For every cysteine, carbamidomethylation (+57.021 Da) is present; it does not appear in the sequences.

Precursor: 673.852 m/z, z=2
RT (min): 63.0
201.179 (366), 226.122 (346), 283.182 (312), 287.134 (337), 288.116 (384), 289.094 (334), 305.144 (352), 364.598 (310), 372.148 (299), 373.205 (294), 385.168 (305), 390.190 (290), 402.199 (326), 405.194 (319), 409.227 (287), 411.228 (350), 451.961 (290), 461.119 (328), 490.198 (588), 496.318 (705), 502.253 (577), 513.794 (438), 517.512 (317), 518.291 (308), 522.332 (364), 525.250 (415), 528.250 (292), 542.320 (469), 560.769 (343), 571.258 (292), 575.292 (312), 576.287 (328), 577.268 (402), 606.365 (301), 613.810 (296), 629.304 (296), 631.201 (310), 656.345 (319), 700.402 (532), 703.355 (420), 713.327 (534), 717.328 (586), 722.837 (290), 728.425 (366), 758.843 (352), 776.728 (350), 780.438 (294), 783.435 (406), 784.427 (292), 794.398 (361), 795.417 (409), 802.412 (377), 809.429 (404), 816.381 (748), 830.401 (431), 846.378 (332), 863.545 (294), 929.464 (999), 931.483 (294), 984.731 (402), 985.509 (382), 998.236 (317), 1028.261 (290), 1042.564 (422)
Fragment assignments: 287.134 y3-18; 288.116 y3-17; 305.144 y3; 411.228 b4-18; 542.320 b5; 802.412 a7; 830.401 b7; 929.464 b8; 1042.564 b9
Possible peptides:
1. LVESLCQVLQSA (confidence 70%)
Observed mass: 1345.689 Da

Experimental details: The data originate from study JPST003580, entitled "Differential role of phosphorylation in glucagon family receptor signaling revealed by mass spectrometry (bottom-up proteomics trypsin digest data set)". Derived from Homo sapiens. Sample conditions: strain: FreeStyle 293-F; material: cells; treatment: glucagon (1-29); dose: 1 µM; time: 10 min. The proteins underwent trypsin digestion.